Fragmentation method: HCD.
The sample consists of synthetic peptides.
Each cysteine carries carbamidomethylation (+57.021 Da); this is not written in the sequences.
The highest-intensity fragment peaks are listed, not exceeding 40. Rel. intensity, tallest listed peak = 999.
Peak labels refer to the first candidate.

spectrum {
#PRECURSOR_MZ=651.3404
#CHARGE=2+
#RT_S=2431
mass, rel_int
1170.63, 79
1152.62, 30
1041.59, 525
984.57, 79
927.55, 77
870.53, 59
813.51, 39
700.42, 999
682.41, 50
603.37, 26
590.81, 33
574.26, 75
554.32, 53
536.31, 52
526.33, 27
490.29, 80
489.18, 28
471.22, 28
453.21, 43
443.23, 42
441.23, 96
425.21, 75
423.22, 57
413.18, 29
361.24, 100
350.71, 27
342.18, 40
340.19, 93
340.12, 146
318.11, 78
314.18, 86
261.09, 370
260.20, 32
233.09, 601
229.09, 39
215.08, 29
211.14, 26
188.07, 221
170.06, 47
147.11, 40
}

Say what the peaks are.
* 147.11 = y1 +K
* 260.20 = y2 +L
* 361.24 = y3 +T
* 490.29 = y4 +E
* 603.37 = y5 +L
* 700.42 = y6 +P
* 350.71 = y6(2+)
* 813.51 = y7 +I
* 870.53 = y8 +G
* 927.55 = y9 +G
* 984.57 = y10 +G
* 1041.59 = y11 +G
* 1170.63 = y12 +E
* 261.09 = b2 +ME
* 318.11 = b3 +G
* 489.18 = b6 +GGG
* 682.41 = y6-H2O
* 1152.62 = y12-H2O
* 233.09 = a2
* 211.14 = internal IP
* 229.09 = internal GGGG
* 340.19 = internal PLE
* 441.23 = internal PLET
* 554.32 = internal PLETL

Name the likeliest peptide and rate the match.
MEGGGGIPLETLK
Posterior probability: 99%
Next best: n/a

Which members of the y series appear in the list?
y1, y2, y3, y4, y5, y6, y7, y8, y9, y10, y11 and y12.